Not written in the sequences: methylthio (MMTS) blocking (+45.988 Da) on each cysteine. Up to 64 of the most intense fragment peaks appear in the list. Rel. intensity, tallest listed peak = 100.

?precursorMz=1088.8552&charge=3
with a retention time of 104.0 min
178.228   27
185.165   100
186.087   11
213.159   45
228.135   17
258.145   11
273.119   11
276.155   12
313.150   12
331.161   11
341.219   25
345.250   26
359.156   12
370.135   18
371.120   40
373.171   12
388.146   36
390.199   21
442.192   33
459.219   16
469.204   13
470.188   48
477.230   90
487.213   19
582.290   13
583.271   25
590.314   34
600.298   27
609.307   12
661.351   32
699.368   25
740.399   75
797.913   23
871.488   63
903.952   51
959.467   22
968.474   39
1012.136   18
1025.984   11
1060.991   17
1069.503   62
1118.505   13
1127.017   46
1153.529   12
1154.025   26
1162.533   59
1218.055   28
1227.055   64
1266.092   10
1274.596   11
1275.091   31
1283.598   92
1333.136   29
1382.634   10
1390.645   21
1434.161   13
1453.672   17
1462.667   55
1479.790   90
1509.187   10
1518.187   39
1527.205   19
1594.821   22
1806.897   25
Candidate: IVQGSDVLEADSDEPDDHRVSEPLAISNEK (99%)
Chemical formula: C136H218N38O55 | Monoisotopic mass: 3263.5430 Da | Mass error: +0.2 ppm | Matched intensity: 83% | Bonds covered: 21 of 29 | Protein's organism: Mus musculus | Precursor neutral mass: 3263.544 Da | Order not shown by the fragments: I1-V2, P15-D16, H18-E22, P23-L24, E29-K30
Peak identities: y2 at 276.16, y3 at 390.20, y4 at 477.23, y5 at 590.31, y6 at 661.35, y8 at 871.49, y13 at 1479.79, y13++ at 740.40, y14 at 1594.82, y14++ at 797.91, y16 at 1806.90, y16++ at 903.95, y17++ at 968.47, y18++ at 1025.98, y19++ at 1069.50, y20++ at 1127.02, y21++ at 1162.53, y22++ at 1227.06, y23++ at 1283.60, y24++ at 1333.14, y25++ at 1390.65, y26++ at 1434.16, y27++ at 1462.67, b2 at 213.16, b3 at 341.22, b6 at 600.30, b7 at 699.37, y2-H2O at 258.15, y3-NH3 at 373.17, y4-H2O at 459.22, y17-H2O++ at 959.47, y19-NH3++ at 1060.99, y20-NH3++ at 1118.51, y21-H2O++ at 1153.53, y21-NH3++ at 1154.03, y22-H2O++ at 1218.06, y23-H2O++ at 1274.60, y23-NH3++ at 1275.09, y27-H2O++ at 1453.67, y28-NH3++ at 1518.19, b6-H2O at 582.29, b6-NH3 at 583.27, a2 at 185.17, QG internal at 186.09, VQ internal at 228.14, QGS internal at 273.12, GSDV internal at 359.16, QGSD internal at 388.15

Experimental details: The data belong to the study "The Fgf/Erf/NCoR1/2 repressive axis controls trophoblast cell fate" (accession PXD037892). Sample organism: Mus musculus. Protein cleavage by trypsin. These are HCD spectra.